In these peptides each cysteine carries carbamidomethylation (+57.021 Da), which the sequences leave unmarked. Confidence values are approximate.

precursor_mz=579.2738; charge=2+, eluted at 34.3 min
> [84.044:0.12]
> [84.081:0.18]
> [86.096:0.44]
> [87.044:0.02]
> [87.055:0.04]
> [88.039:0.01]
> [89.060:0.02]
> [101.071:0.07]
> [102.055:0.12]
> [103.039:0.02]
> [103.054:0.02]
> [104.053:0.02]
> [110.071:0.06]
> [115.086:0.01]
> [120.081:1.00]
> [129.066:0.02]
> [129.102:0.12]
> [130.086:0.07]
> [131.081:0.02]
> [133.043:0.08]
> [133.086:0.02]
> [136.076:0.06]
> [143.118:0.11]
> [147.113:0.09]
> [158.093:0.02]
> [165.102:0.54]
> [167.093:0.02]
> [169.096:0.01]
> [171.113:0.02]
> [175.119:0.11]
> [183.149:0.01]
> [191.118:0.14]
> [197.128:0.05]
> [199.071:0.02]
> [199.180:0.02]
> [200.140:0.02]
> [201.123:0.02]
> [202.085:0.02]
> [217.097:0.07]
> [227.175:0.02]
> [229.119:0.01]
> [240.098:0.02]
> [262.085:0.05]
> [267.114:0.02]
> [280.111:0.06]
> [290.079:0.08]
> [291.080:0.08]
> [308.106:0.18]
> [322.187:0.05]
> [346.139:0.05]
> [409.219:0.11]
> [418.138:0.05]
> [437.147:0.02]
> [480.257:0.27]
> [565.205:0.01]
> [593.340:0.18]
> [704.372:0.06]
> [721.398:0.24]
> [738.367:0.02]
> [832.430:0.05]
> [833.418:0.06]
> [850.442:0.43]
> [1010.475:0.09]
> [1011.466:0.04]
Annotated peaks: imm. E-H2O at 84.044 | imm. L/I at 86.096 | imm. Q at 101.071 | imm. E at 102.055 | imm. F at 120.081 | imm. C(cam) at 133.043 | y1-NH3 at 158.093 | y1 at 175.119 | internal CE-CO at 262.085 | a2 at 280.111 | internal CE at 290.079 | b2 at 308.106 | y2 at 322.187 | y3 at 409.219 | internal CEQ at 418.138 | b3 at 437.147 | y4 at 480.257 | b4 at 565.205 | y5 at 593.340 | y6-NH3 at 704.372 | y6 at 721.398 | y7-H2O at 832.430 | y7-NH3 at 833.418 | y7 at 850.442 | y8 at 1010.475 | y8 isotope at 1011.466
Proposed sequence: FCEQLASFR, 99%
Modifications: only the fixed ones; Formula: C51H76N14O15S; Calculated mass: 1156.5335 Da; Error: -0.4 ppm; Bonds covered: 8 of 8; Neutral mass: 1156.533 Da; Residues whose order the peaks leave open: none

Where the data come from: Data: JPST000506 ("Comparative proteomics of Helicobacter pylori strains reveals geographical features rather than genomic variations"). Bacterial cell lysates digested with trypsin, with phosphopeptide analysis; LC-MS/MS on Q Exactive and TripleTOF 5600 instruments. Experimental condition: organism: Helicobacter pylori. The digesting enzyme was trypsin.